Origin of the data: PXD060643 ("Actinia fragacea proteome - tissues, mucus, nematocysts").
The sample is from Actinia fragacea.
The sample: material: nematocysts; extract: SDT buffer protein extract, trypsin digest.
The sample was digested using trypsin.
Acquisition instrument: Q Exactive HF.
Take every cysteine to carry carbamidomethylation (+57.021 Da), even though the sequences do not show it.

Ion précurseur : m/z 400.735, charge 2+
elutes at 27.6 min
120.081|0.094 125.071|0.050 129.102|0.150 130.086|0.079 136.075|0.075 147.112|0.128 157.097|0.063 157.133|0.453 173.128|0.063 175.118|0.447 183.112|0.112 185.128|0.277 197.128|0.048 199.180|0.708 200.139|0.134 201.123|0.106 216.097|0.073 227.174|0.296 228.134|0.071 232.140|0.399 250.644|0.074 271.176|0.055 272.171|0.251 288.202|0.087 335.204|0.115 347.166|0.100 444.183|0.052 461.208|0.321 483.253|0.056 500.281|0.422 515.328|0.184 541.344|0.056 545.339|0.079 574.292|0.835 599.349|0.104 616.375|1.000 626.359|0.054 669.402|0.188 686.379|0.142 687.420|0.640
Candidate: SPASLIGR (very likely, 95%)
Chemical formula: C34H61N11O11
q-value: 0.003
Source protein: Taurochenodeoxycholic 6 alpha-hydroxylase-like (LOC116301021, A0A6P8IGN3)
Observed mass: 799.455 Da
Order not fixed by the main ion series: S1-P2, S4-I6
Fragment ions:
ion	m/z
y6	616.375
y1	175.118
y2	232.140
y6-NH3	599.349
y5	545.339
a3	228.134
a2	157.097